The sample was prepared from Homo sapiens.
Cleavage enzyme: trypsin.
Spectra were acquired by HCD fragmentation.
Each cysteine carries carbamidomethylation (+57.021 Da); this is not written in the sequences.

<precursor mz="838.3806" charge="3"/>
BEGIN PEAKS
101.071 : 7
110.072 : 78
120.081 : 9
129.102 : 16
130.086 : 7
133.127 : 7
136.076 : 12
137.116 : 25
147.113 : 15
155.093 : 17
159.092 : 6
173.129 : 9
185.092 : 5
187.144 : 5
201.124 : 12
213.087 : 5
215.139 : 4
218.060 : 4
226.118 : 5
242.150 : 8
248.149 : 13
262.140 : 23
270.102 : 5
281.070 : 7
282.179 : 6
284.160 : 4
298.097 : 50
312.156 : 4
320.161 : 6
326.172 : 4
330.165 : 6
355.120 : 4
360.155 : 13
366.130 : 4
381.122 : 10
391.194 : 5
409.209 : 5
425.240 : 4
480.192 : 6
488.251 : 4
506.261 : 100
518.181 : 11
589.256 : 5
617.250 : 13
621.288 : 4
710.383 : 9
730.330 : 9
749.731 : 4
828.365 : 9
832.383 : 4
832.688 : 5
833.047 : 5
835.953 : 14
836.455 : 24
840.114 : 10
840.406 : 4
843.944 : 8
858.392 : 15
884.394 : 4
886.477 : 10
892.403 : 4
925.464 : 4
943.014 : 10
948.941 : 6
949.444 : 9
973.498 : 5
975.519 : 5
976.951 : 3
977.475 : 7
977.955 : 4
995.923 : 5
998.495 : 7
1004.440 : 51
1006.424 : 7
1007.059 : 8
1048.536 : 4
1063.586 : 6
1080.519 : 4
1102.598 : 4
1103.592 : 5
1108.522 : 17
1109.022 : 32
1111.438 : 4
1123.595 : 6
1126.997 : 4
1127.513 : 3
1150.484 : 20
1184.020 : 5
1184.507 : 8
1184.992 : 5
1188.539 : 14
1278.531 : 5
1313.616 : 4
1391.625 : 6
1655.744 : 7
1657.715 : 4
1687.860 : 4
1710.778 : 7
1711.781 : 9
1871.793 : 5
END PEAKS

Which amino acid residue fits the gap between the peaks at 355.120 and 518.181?
Difference 163.061, in line with tyrosine (Y) (residue mass 163.063).

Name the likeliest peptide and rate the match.
HCGYVLQPSTMRDEAFDPFDK [confident, 99%]

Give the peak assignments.
mz,ion
101.071,immonium Q
110.072,immonium H
120.081,immonium F
129.102,y1-H2O
130.086,y1-NH3
136.076,immonium Y
147.113,y1
185.092,int. PS
213.087,int. DP
218.060,int. CG
226.118,int. QP
242.150,int. LQ
262.140,y2
270.102,a2
298.097,b2
320.161,int. GYV
355.120,b3
360.155,int. FDP
381.122,int. CGY
391.194,y3-H2O
409.209,y3
480.192,int. CGYV
488.251,y4-H2O
506.261,y4
518.181,b4
589.256,a5
617.250,b5
621.288,y5
730.330,b6
828.365,y14++
832.383,parent-H2O+++
858.392,b7
892.403,y15++
948.941,y16++
949.444,y16++ isotope
995.923,b17-NH3++
1004.440,b17++
1108.522,y19++
1109.022,y19++ isotope
1184.020,b20++
1188.539,y20++
1655.744,y14
1657.715,b14-NH3

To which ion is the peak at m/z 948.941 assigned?
mz=948.941; ion=y16++; description=the last 16 residues (LQPSTMRDEAFDPFDK), charge 2+

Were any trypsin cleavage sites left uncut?
Number missed: 1, directly after R12.

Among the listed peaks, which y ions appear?
y1, y2, y3, y4, y5, y14, y15, y16, y19 and y20.